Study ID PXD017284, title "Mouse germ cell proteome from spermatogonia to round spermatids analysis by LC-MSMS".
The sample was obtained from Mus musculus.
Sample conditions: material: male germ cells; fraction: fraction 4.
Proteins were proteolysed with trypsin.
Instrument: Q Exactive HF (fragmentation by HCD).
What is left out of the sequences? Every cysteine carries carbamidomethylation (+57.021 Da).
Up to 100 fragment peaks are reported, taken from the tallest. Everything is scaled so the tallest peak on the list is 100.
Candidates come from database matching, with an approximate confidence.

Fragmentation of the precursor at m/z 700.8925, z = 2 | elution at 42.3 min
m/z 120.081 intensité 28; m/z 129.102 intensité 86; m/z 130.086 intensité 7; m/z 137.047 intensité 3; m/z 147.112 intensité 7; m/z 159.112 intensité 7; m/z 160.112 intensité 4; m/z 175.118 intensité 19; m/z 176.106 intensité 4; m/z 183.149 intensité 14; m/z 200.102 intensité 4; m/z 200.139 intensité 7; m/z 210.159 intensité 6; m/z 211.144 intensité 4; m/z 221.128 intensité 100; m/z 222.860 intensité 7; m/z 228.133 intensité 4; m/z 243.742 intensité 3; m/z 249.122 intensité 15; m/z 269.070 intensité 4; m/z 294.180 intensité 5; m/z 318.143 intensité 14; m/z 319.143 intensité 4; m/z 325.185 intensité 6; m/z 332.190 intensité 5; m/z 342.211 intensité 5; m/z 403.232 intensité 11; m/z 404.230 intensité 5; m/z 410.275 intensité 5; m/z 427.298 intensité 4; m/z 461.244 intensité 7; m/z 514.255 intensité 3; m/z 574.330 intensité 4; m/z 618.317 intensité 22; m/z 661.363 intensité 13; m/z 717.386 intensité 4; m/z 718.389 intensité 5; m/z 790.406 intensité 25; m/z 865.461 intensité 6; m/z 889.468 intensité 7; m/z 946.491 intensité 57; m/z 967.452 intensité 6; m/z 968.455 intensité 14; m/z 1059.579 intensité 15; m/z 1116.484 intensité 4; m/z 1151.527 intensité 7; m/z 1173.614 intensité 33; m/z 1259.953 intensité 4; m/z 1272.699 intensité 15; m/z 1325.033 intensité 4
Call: KVNLGVESLGGATR 99%
Modifications: none; Formula: C59H105N19O20; Precursor error: -5.6 ppm; Neutral mass: 1399.770 Da; Stretches of unproven order: G11-T13
Identified fragments:
175.118,y1
210.159,b2-H2O
211.144,b2-NH3
228.133,internal LGG
325.185,b3-NH3
342.211,b3
404.230,y4
461.244,y5
574.330,y6
661.363,y7
790.406,y8
889.468,y9
946.491,y10
1059.579,y11
1173.614,y12
1272.699,y13